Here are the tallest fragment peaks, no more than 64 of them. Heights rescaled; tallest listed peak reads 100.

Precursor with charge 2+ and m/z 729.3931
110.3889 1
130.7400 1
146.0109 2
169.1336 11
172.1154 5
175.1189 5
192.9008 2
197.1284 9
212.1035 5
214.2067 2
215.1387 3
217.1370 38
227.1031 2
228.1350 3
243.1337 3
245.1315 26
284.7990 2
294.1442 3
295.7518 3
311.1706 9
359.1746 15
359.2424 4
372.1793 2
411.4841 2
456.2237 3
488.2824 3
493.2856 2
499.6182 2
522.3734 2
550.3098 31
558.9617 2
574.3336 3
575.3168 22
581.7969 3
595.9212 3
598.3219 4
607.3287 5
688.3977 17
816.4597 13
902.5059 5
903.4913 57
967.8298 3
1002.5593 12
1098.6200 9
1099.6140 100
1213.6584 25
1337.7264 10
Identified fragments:
ion	m/z
internal-PV-CO	169.1336
y1	175.1189
internal-PV	197.1284
internal-NP	212.1035
a2	217.1370
internal-LN	228.1350
b2	245.1315
internal-NPV	311.1706
b3	359.1746
y3	359.2424
b4	456.2237
y4	488.2824
y10++	550.3098
y5	575.3168
y11-H2O++	598.3219
y11++	607.3287
y6	688.3977
y7	816.4597
y8	903.4913
y9	1002.5593
y10	1099.6140
y11	1213.6584
Best hit: MLNPVSQLSQ[Deamidated]AIR
How sure: 99%
PTMs: deamidation on Q10
Elemental formula: C62H108N18O20S
Mass error: +0.6 ppm
Precursor neutral mass: 1456.772 Da

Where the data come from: In terms of species, the sample is from Homo sapiens. Fragmented using HCD.